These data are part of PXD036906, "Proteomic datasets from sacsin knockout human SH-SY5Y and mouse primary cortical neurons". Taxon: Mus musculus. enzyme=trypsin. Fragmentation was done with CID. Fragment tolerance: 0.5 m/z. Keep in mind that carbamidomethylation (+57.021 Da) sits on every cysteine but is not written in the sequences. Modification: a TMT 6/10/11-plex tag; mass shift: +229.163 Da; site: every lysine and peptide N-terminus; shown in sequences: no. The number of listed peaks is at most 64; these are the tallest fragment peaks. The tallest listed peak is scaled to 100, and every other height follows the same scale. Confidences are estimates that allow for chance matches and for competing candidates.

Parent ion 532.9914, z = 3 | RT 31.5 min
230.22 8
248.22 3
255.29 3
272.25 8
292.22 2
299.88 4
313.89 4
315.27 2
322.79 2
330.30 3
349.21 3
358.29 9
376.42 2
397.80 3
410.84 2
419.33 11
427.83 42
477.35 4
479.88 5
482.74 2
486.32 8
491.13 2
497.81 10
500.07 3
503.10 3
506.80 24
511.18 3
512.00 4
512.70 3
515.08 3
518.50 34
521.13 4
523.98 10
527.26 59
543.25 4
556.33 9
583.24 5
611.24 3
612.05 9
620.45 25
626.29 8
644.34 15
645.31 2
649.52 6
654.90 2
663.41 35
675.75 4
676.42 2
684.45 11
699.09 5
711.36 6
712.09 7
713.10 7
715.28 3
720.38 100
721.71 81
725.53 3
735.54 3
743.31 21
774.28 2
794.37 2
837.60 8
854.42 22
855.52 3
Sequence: QQGTVPQKPR (confidence 99%)
Elemental formula: C64[13C]8H123N19[15N]2O19; Calculated mass: 1595.9513 Da; Mass error: +0.7 ppm; Share of listed intensity explained: 40%; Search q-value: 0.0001; From protein: Polymerase delta-interacting protein 3 (Poldip3, Q8BG81); Position in protein: 103-112; Neutral mass: 1595.952 Da
Assigned peaks:
230.22 8 unassigned
248.22 3 unassigned
255.29 3 unassigned
272.25 8 y(2)+
292.22 2 unassigned
299.88 4 unassigned
313.89 4 unassigned
315.27 2 unassigned
322.79 2 unassigned
330.30 3 a(1)+
349.21 3 unassigned
358.29 9 b(1)+
376.42 2 unassigned
397.80 3 unassigned
410.84 2 unassigned
419.33 11 unassigned
427.83 42 y(5)++
477.35 4 y(6)++
479.88 5 unassigned
482.74 2 unassigned
486.32 8 b(2)+
491.13 2 unassigned
497.81 10 unassigned
500.07 3 unassigned
503.10 3 unassigned
506.80 24 unassigned
511.18 3 unassigned
512.00 4 unassigned
512.70 3 unassigned
515.08 3 unassigned
518.50 34 unassigned
521.13 4 unassigned
523.98 10 unassigned
527.26 59 parent-H2O+++
543.25 4 b(3)+
556.33 9 y(8)++
583.24 5 unassigned
611.24 3 unassigned
612.05 9 unassigned
620.45 25 y(9)++
626.29 8 b(4)-H2O+
644.34 15 b(4)+
645.31 2 b(4)+ iso1
649.52 6 unassigned
654.90 2 unassigned
663.41 35 b(8)++
675.75 4 unassigned
676.42 2 unassigned
684.45 11 unassigned
699.09 5 unassigned
711.36 6 unassigned
712.09 7 unassigned
713.10 7 unassigned
715.28 3 unassigned
720.38 100 unassigned
721.71 81 unassigned
725.53 3 unassigned
735.54 3 unassigned
743.31 21 b(5)+
774.28 2 unassigned
794.37 2 unassigned
837.60 8 y(5)-NH3+
854.42 22 y(5)+
855.52 3 y(5)+ iso1